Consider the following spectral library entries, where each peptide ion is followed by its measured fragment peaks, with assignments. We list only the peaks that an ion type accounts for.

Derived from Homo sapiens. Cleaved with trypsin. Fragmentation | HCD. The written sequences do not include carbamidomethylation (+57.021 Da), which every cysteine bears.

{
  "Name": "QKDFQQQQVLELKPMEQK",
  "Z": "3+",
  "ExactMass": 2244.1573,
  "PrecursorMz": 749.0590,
  "x": [873.482,760.400,647.310,632.305,630.282,629.299,615.275,614.295,558.305,535.256,519.253,502.227,486.198,404.212,386.202,385.182,358.142,355.161,275.171,258.144,257.160,257.124,243.134,242.186,240.134,239.150,147.113,130.086,129.102,120.081],
  "height": [15,23,5,100,6,6,6,9,5,8,5,6,11,5,8,7,15,11,12,11,10,12,7,7,23,20,16,10,65,7],
  "ion": ["y7","y6","b5","y5","b5-NH3","b5-H2O","y5-NH3","y5-H2O","y9++","y4","b4","b4-NH3","int(PMEQ)","y3","y3-H2O","int(QQQ)","int(PME)","b3-NH3","y2","y2-NH3","b2","int(QQ)","int(LE)","int(LK)","b2-NH3","b2-H2O","y1","y1-NH3","y1-H2O","b2-H2O++"]
}
Posterior probability: 0.98

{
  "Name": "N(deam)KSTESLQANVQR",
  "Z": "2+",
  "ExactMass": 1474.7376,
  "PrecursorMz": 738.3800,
  "x": [1232.624,1215.593,1214.609,1145.594,1044.542,960.473,915.505,889.432,828.468,761.368,729.874,715.388,698.358,680.861,587.327,561.254,543.242,516.289,432.211,402.245,385.218,331.161,318.129,313.151,303.178,244.129,226.119,175.119,101.071],
  "height": [100,4,6,48,43,4,77,11,29,4,30,55,6,5,43,18,5,14,12,6,4,20,5,17,11,50,65,29,13],
  "ion": ["y11","y11-NH3","y11-H2O","y10","y9","b9","y8","b8","y7","b7","precursor-NH3++","y6","y6-NH3","y12++","y5","b5","b5-H2O","y4","b4","y3","y3-NH3","b3","int(STE)","b3-H2O","y2","b2","b2-H2O","y1","imm(Q)"]
}
Posterior probability: 0.99

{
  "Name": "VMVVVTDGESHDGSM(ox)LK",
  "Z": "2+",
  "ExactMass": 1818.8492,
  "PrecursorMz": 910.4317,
  "x": [1490.682,1426.675,1391.612,1292.546,1228.538,1191.498,1076.471,901.435,890.398,795.377,763.379,745.843,736.838,696.309,666.313,646.773,551.287,528.321,500.324,429.254,401.258,330.185,298.212,231.116,203.122,199.144,171.149,147.113,130.087],
  "height": [17,4,43,68,12,19,24,11,13,24,5,30,5,18,4,15,17,15,5,64,15,100,12,76,23,15,5,11,5],
  "ion": ["y14","y14-CH4SO","y13","y12","y12-CH4SO","y11","y10","precursor-H2O++","y8","y15++","y15-CH4SO++","y14++","y14-H2O++","y13++","y6","y12++","y5","b5","a5","b4","a4","b3","int(VVV)","b2","a2","int(VV)","int(VV-CO)","y1","y1-NH3"]
}
Posterior probability: 0.99